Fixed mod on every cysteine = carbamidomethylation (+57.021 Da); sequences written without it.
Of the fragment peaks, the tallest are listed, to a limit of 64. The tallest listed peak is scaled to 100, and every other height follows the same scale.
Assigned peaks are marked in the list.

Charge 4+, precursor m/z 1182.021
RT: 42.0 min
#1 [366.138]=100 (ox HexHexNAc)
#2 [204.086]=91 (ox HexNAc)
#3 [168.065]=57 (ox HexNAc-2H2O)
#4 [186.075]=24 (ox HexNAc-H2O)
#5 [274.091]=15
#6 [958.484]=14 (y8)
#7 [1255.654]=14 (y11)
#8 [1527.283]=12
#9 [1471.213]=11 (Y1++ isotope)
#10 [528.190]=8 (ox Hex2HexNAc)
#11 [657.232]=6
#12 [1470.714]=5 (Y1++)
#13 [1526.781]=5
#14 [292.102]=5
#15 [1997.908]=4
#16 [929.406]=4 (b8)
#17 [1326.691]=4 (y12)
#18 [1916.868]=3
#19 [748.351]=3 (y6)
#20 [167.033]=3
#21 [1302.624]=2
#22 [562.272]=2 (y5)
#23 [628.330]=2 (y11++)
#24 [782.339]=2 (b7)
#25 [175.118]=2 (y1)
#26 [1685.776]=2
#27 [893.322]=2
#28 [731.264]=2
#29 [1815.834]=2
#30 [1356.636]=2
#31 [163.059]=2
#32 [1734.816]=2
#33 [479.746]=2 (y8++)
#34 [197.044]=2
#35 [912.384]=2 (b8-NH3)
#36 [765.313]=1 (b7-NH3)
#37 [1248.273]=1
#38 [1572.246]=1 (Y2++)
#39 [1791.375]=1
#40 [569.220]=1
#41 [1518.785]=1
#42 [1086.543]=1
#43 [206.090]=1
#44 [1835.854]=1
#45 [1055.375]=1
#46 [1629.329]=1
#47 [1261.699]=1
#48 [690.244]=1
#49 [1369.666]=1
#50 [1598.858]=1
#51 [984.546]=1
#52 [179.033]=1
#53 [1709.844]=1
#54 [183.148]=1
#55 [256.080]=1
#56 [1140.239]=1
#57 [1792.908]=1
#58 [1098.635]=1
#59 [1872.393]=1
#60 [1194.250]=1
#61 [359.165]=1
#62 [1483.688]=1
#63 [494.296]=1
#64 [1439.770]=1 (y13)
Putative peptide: NPNNDQVFPNGTLAPSIPIWGGSWR, glycosylated (about 1988 Da of glycan, composition uncertain)
Confidence: 0.90
Observed mass: 4724.055 Da

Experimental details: Proteins were proteolysed with trypsin. The peptide ions were fragmented by HCD.